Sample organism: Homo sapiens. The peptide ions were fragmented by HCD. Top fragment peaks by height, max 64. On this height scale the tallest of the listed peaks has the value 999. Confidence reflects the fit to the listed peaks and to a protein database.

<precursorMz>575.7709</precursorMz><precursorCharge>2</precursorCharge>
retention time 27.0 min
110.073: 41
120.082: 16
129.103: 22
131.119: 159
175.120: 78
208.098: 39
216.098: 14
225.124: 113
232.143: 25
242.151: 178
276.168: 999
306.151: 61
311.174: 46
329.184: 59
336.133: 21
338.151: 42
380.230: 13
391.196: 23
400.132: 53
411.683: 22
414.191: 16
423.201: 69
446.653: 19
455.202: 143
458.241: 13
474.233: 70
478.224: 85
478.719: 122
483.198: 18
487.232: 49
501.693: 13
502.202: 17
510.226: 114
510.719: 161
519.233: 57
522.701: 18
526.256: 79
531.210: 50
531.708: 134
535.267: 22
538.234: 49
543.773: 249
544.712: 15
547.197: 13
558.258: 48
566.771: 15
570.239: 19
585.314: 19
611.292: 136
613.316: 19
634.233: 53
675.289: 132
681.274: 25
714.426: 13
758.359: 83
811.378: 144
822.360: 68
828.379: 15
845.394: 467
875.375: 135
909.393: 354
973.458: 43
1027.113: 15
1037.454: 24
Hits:
  IQSFHM(+15.99)DTR (99%)
Theoretical neutral mass: 1149.5237 Da; Explained intensity: 80%; Backbone bonds with an ion: 8 of 8; Source protein: Peptidoglycan recognition protein 3 (PGLYRP3, Q96LB9); Residues: 227-235; Order not fixed by the main ion series: none
Labelled peaks:
- 110.07: H immonium
- 120.08: F immonium
- 175.12: y1
- 216.10: int. QS
- 225.12: b2-NH3
- 242.15: b2
- 276.17: y2
- 306.15: y5-CH4SO++
- 311.17: b3-H2O
- 329.18: b3
- 338.15: y5++
- 391.20: y3
- 400.13: int. HM(+15.99)D
- 411.68: y6++
- 423.20: y7-CH4SO++
- 455.20: y7++
- 458.24: b4-H2O
- 474.23: y4-CH4SO
- 487.23: y8-CH4SO++
- 510.23: y8-H2O++
- 510.72: y8-NH3++
- 519.23: y8++
- 538.23: y4
- 543.77: p-CH4SO++
- 547.20: int. FHM(+15.99)D
- 566.77: p-H2O++
- 585.31: a5
- 611.29: y5-CH4SO
- 613.32: b5
- 675.29: y5
- 758.36: y6-CH4SO
- 811.38: b7-CH4SO
- 822.36: y6
- 845.39: y7-CH4SO
- 875.38: b7
- 909.39: y7
- 973.46: y8-CH4SO
- 1037.45: y8